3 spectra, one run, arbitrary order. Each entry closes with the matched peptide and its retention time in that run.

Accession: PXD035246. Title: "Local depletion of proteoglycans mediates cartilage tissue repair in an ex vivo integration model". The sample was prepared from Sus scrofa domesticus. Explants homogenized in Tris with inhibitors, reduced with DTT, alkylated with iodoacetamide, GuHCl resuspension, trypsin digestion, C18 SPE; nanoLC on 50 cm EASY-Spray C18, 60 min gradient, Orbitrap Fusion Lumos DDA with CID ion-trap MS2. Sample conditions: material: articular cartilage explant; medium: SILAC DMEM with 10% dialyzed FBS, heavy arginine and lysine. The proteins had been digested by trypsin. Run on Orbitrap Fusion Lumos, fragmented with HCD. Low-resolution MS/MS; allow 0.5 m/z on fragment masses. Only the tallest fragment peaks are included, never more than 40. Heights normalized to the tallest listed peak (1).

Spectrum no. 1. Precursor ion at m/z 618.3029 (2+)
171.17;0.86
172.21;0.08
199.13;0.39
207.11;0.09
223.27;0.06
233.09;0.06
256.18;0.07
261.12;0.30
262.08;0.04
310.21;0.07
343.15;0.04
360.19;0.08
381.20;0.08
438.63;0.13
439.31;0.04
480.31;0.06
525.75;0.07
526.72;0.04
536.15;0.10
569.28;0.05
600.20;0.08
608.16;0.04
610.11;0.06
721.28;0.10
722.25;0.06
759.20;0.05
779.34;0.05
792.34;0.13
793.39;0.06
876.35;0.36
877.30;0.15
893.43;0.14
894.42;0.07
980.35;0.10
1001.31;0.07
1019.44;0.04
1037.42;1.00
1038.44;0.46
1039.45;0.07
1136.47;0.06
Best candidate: MEVPGSVPEYK (confident, 99%)
Explained peaks: 233.09 (a(2)) | 261.12 (b(2)) | 310.21 (y(2)) | 343.15 (b(3)-NH3) | 360.19 (b(3)) | 381.20 (y(7)-H2O 2+) | 438.63 (y(8) 2+) | 536.15 (y(4)) | 876.35 (y(8)) | 877.30 (y(8) 13C)
RT (min): 39.1

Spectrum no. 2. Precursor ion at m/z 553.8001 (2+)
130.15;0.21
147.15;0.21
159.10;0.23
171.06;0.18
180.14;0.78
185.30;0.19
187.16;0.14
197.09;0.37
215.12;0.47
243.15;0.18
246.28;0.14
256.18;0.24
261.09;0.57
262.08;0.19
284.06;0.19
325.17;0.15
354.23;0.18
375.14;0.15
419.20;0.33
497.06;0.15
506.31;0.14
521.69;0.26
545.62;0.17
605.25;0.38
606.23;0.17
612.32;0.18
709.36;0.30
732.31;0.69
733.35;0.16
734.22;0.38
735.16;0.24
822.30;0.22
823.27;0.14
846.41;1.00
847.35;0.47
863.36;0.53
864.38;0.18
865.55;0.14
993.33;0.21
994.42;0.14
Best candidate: IM[Oxidation]NPEFLVK (confident, 99%)
Explained peaks: 147.15 (y(1)) | 243.15 (b(2)-H2O) | 246.28 (y(2)) | 261.09 (b(2)) | 375.14 (b(3)) | 506.31 (y(4)) | 732.31 (y(6)) | 733.35 (y(6) 13C) | 846.41 (y(7)) | 847.35 (y(7) 13C) | 993.33 (y(8)) | 994.42 (y(8) 13C)
RT (min): 41.1

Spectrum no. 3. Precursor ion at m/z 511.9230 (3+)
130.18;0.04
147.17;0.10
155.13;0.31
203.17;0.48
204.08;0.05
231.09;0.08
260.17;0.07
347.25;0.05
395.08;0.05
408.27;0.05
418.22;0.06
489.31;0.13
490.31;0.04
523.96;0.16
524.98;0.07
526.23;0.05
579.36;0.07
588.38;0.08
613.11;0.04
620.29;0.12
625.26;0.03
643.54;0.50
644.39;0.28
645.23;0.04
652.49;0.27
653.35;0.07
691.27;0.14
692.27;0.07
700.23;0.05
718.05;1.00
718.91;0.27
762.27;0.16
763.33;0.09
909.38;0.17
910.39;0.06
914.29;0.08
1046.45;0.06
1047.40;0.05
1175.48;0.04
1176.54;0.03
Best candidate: VMQEHFAAMAASLK (confident, 99%)
Explained peaks: 147.17 (y(1)) | 203.17 (a(2)) | 231.09 (b(2)) | 260.17 (y(2)) | 347.25 (y(3)) | 418.22 (y(4)) | 489.31 (y(5)) | 490.31 (y(5) 13C) | 523.96 (y(10) 2+) | 579.36 (y(11)-H2O 2+) | 588.38 (y(11) 2+) | 620.29 (y(6)) | 625.26 (b(5)) | 643.54 (y(12)-H2O 2+) | 652.49 (y(12) 2+) | 691.27 (y(7)) | 692.27 (y(7) 13C) | 718.05 (y(13) 2+) | 762.27 (y(8)) | 763.33 (y(8) 13C) | 909.38 (y(9)) | 910.39 (y(9) 13C) | 914.29 (b(8)) | 1046.45 (y(10)) | 1175.48 (y(11)) | 1176.54 (y(11) 13C)
RT (min): 53.4